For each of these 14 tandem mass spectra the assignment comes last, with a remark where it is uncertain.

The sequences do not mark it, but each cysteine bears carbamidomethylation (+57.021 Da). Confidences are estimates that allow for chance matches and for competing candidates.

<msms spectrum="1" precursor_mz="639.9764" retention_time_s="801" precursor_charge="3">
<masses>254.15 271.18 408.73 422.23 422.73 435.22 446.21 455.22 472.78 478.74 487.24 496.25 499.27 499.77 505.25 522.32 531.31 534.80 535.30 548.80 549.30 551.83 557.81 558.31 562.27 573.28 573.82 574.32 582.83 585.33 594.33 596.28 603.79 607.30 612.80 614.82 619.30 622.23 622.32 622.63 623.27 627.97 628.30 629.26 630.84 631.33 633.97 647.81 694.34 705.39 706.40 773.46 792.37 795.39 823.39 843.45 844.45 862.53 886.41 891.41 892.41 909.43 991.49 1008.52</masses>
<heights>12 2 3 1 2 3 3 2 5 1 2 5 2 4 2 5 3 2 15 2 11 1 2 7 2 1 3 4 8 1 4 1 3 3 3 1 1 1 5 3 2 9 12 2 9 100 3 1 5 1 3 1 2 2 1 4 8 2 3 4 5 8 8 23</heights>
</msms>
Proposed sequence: KSGSTGFGTSVNTSSNATSK
Confidence: 0.90
Explained intensity: 18% | Cleavages seen: 7 of 19
Interpreted peaks: y9-H2O++ = 446.21, y9++ = 455.22, b11-H2O++ = 496.25, b11++ = 505.25, b12++ = 562.27, b13-H2O++ = 603.79, y6 = 607.30, b13++ = 612.80, precursor-H2O+++ = 633.97, b14-NH3++ = 647.81, y7 = 694.34, b17++ = 792.37, y8 = 795.39, b9 = 823.39, b19++ = 886.41, y9-H2O = 891.41, b10-H2O = 892.41, y9 = 909.43, b11-H2O = 991.49

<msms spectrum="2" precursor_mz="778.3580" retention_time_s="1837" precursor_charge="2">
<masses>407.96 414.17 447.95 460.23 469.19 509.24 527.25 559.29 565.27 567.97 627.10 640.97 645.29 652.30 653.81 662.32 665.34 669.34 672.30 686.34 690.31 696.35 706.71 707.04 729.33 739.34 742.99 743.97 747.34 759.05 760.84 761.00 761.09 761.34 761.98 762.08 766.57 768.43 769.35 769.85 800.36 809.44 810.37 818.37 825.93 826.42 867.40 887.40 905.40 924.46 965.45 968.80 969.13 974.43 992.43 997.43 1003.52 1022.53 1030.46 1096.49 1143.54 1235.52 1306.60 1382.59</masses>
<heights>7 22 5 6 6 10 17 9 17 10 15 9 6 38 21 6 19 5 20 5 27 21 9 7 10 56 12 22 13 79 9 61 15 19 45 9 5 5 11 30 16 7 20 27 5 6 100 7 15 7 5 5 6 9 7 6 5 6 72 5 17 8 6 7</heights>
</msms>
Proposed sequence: (pyro)-QDEIYDIHVNNGR
Confidence: 0.90
Explained intensity: 9% | Cleavages seen: 6 of 12 | Protein's organism: Staphylococcus aureus
Interpreted peaks: y4 = 460.23, b4 = 469.19, y5 = 559.29, y6 = 696.35, precursor-NH3++ = 769.85, y7 = 809.44, y8 = 924.46, b8 = 997.43, b9 = 1096.49

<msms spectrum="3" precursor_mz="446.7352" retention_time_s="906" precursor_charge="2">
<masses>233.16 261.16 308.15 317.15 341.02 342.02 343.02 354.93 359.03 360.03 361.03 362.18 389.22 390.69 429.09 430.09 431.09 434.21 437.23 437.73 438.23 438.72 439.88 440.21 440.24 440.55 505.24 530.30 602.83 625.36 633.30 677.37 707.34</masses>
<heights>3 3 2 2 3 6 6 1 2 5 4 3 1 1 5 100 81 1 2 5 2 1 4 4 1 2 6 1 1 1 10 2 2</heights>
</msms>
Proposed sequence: NTFINQR
Confidence: 0.90
Explained intensity: 4% | Cleavages seen: 2 of 6
Interpreted peaks: precursor-H2O++ = 437.73, precursor-NH3++ = 438.23, y4 = 530.30, y5 = 677.37

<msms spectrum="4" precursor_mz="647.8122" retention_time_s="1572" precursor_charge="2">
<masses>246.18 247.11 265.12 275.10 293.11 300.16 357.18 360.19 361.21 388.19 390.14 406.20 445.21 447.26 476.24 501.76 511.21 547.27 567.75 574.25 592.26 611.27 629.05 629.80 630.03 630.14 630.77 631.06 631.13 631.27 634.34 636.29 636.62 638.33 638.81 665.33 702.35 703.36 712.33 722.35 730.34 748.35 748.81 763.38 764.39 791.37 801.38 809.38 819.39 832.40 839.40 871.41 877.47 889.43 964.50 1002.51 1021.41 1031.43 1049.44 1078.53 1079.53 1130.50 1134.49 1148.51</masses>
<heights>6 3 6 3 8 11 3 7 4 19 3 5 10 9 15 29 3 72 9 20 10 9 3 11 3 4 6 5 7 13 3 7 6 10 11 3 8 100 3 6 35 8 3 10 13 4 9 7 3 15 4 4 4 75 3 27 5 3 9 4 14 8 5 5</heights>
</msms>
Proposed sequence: EYLGEGVADDVK
Confidence: 0.99
Explained intensity: 72% | Cleavages seen: 9 of 11
Interpreted peaks: y2 = 246.18, a2 = 265.12, b2-H2O = 275.10, b2 = 293.11, int LGE = 300.16, int LGEG = 357.18, y3 = 361.21, b3-H2O = 388.19, b3 = 406.20, y4 = 476.24, y10++ = 501.76, y5 = 547.27, b5-H2O = 574.25, b5 = 592.26, b6-H2O = 631.27, precursor-H2O++ = 638.81, y7 = 703.36, b7-H2O = 730.34, b7 = 748.35, b8-H2O = 801.38, b8 = 819.39, y8 = 832.40, y9-H2O = 871.41, y9 = 889.43, y10 = 1002.51, b10-H2O = 1031.43, b10 = 1049.44, b11-H2O = 1130.50, b11 = 1148.51

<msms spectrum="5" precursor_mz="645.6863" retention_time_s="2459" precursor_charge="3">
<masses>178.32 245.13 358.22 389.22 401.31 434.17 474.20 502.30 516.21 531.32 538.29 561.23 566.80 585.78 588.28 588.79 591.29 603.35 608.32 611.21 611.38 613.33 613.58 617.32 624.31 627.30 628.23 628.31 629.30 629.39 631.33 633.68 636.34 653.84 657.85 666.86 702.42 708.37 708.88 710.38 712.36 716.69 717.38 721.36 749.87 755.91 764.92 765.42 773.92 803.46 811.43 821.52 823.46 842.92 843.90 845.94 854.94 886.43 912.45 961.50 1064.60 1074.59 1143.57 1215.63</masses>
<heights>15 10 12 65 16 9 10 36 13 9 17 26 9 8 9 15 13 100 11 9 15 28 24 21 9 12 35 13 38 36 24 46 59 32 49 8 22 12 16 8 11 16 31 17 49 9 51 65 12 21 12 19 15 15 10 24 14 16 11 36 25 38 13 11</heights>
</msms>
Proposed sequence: ILTTSLPQDYTVTLVDR
Confidence: 0.99
Explained intensity: 26% | Cleavages seen: 8 of 16
Interpreted peaks: y3 = 389.22, y4 = 502.30, y5 = 603.35, b6-H2O = 611.38, b6 = 629.39, y11++ = 653.84, y6 = 702.42, y12++ = 710.38, y7 = 803.46, y15-H2O++ = 845.94, y15++ = 854.94, b11-H2O = 1215.63

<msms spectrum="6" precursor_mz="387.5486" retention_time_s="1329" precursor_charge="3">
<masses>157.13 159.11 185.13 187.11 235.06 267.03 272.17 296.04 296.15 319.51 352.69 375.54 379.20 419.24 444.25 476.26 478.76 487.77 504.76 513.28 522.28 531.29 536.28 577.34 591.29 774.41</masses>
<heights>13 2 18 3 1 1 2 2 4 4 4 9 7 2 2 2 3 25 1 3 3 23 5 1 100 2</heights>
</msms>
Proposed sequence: VSSIYDHLVK
Confidence: 0.90
Explained intensity: 26% | Cleavages seen: 4 of 9
Interpreted peaks: a2 = 159.11, b2 = 187.11, y7++ = 444.25, y8-H2O++ = 478.76, y8++ = 487.77, y9-H2O++ = 522.28, y9++ = 531.29, y6 = 774.41

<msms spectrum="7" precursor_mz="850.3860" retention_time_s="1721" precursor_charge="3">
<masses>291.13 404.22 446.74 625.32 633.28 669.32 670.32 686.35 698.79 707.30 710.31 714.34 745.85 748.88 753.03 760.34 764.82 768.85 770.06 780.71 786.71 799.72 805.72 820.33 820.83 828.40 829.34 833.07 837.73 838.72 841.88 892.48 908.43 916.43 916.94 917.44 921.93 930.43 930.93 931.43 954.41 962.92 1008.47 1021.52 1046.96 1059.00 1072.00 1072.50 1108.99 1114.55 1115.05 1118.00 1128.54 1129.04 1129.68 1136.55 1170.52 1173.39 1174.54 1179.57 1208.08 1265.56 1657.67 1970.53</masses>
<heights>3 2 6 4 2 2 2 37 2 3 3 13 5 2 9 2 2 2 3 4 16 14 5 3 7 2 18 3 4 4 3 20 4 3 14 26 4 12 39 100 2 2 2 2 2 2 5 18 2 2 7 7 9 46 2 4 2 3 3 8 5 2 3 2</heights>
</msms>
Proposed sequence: NSITNESHWTNEDEPGLSVYEK
Confidence: 0.90
Explained intensity: 17% | Cleavages seen: 7 of 21
Interpreted peaks: y8++ = 446.74, y5 = 625.32, b12-NH3++ = 698.79, b12++ = 707.30, b13++ = 764.82, b14-H2O++ = 820.33, b14-NH3++ = 820.83, b14++ = 829.34, y8 = 892.48, b17-NH3++ = 954.41, b17++ = 962.92, y9 = 1021.52, b19-H2O++ = 1046.96, y19-H2O++ = 1108.99, y19++ = 1118.00, y10 = 1136.55, b10 = 1170.52, y20++ = 1174.54, b14 = 1657.67

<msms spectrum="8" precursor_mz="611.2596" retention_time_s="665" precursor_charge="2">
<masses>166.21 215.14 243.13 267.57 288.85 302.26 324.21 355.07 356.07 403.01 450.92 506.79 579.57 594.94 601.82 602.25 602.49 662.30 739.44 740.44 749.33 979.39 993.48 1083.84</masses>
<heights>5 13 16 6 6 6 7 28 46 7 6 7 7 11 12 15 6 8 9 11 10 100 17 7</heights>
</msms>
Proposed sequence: LEDDSDSESPK
Confidence: 0.90
Explained intensity: 44% | Cleavages seen: 3 of 10 | Protein's organism: Staphylococcus aureus
Interpreted peaks: a2 = 215.14, b2 = 243.13, precursor-H2O++ = 602.25, y6 = 662.30, y7 = 749.33, y9 = 979.39

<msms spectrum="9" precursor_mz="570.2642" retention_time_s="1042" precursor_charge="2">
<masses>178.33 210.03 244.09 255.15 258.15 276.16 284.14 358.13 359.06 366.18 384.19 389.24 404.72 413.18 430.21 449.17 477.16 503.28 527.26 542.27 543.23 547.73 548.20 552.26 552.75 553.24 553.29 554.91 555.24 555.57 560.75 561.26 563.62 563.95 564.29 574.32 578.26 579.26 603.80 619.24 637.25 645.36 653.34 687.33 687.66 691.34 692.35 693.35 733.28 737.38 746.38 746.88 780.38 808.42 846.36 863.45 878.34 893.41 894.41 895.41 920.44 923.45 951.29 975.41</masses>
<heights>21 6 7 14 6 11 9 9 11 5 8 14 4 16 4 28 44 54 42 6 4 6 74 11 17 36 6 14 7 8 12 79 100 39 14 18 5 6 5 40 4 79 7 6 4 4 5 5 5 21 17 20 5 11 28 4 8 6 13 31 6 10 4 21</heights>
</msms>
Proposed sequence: ESDYAANIEK
Confidence: 0.99
Explained intensity: 44% | Cleavages seen: 7 of 9 | Protein's organism: Staphylococcus aureus
Interpreted peaks: y2-H2O = 258.15, y2 = 276.16, y3 = 389.24, y7++ = 404.72, b4-H2O = 477.16, y4 = 503.28, b5-H2O = 548.20, precursor-H2O++ = 561.26, y5 = 574.32, b6-H2O = 619.24, b6 = 637.25, y6 = 645.36, b7-H2O = 733.28, y7 = 808.42, b8-H2O = 846.36, y8 = 923.45, b9-H2O = 975.41

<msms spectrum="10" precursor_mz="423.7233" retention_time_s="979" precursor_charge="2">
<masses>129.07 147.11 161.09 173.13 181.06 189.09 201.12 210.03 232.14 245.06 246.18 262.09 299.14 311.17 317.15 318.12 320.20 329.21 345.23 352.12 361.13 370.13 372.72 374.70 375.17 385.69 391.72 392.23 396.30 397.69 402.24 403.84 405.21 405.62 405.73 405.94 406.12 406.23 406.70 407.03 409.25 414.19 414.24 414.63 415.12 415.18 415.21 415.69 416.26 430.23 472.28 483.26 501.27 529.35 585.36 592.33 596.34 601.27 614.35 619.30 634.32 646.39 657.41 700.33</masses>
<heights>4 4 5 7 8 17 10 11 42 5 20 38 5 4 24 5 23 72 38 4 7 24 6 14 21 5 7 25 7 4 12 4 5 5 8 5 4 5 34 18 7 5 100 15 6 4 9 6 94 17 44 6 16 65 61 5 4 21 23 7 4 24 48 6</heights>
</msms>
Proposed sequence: NM(ox)LPEVK
Confidence: 0.90
Explained intensity: 21% | Cleavages seen: 4 of 6 | Protein's organism: Staphylococcus aureus
Interpreted peaks: y1 = 147.11, b2-NH3 = 245.06, y2 = 246.18, b2 = 262.09, b3-CH4SO = 311.17, b3 = 375.17, precursor-CH4SO++ = 391.72, precursor-NH3++ = 415.21, y4 = 472.28, y5 = 585.36, b5 = 601.27, b6 = 700.33

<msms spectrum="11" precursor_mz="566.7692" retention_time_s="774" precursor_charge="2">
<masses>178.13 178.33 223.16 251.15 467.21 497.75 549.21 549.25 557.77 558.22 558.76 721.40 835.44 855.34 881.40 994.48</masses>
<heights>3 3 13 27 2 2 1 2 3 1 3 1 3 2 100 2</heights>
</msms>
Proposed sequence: CHNSFVVNR
Confidence: 0.90
Explained intensity: 4% | Cleavages seen: 2 of 8
Interpreted peaks: precursor-H2O++ = 557.77, y6 = 721.40, y7 = 835.44

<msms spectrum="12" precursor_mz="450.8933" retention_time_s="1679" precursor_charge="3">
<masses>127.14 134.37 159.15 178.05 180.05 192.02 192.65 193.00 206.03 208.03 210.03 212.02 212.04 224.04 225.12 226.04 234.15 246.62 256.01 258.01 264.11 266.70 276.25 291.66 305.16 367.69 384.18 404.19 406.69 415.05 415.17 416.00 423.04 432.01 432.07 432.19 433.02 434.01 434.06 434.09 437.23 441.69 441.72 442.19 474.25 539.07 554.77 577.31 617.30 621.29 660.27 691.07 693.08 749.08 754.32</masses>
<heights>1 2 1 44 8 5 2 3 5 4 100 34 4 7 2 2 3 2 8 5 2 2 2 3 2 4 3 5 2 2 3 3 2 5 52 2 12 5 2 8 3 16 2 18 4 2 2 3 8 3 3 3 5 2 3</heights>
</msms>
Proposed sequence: ELSQYINVDNR
Confidence: 0.90
Explained intensity: 5% | Cleavages seen: 4 of 10 | Protein's organism: Staphylococcus aureus
Interpreted peaks: b2-H2O = 225.12, y3 = 404.19, y9++ = 554.77, y5 = 617.30, b5 = 621.29

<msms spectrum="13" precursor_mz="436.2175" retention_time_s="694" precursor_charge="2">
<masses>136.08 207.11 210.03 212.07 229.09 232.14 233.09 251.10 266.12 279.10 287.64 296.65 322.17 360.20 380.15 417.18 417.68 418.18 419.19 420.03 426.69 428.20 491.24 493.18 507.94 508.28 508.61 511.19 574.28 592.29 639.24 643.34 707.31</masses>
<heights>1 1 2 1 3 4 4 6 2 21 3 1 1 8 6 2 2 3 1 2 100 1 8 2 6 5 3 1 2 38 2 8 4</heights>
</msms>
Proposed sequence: NNPELER
Confidence: 0.60
Interpreted peaks: b2-NH3 = 212.07, b2 = 229.09, y5++ = 322.17, y5 = 643.34

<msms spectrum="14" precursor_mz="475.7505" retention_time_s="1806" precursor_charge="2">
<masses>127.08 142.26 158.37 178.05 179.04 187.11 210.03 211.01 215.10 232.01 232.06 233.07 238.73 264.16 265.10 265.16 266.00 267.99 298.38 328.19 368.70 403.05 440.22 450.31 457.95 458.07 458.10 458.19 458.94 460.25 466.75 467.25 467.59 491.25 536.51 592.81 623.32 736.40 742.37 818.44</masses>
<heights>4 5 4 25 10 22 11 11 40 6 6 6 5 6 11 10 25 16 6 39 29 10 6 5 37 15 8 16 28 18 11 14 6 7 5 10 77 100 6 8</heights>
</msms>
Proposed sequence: DVIYDIGR
Confidence: 0.90
Explained intensity: 51% | Cleavages seen: 3 of 7
Interpreted peaks: a2 = 187.11, b2 = 215.10, b3 = 328.19, y6++ = 368.70, y4 = 460.25, precursor-H2O++ = 466.75, b4 = 491.25, y5 = 623.32, y6 = 736.40, y7-NH3 = 818.44

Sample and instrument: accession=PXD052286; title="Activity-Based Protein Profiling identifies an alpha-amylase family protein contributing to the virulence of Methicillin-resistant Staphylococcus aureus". Organism: Staphylococcus aureus. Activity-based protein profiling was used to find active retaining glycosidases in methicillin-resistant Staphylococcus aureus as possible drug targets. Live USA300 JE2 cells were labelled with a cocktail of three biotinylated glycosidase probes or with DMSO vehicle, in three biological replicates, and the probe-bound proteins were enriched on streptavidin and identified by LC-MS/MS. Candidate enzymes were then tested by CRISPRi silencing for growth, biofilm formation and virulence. Recorded for this sample: strain: USA300 JE2; material: cells; medium: tryptic soy agar with 100 mM MgCl2; time: 24 h growth; extract: streptavidin enrichment of probe-labelled proteins. enzyme=trypsin. Recorded with CID fragmentation (instrument: LTQ Orbitrap).